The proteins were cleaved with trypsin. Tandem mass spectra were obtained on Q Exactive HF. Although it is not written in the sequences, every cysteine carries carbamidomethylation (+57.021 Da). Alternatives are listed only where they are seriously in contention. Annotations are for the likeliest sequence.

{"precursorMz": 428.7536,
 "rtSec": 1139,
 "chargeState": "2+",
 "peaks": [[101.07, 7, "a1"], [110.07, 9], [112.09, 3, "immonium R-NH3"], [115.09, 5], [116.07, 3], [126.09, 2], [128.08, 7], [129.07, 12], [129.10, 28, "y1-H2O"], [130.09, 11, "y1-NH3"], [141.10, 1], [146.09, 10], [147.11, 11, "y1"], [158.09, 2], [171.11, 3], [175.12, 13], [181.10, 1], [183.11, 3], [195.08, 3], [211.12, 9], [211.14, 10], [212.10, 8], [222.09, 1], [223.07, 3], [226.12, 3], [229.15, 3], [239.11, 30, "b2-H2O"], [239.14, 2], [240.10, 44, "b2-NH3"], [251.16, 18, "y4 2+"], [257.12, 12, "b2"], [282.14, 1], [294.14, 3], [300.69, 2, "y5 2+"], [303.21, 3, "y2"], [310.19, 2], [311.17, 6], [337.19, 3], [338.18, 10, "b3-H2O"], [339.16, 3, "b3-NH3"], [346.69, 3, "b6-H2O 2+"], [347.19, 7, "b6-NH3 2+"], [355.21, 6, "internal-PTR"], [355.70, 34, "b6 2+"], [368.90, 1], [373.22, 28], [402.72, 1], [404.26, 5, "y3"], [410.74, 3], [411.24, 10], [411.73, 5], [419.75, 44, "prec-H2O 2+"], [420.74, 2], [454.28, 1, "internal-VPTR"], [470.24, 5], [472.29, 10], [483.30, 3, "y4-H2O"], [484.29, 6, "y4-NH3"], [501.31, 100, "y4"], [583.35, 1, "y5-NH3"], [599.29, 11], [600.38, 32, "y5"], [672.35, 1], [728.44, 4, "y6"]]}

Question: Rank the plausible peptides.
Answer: QQVPTRK
Posterior probability: 0.99
Alternative assignments: none close

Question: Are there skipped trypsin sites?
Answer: 1 altogether: after R6.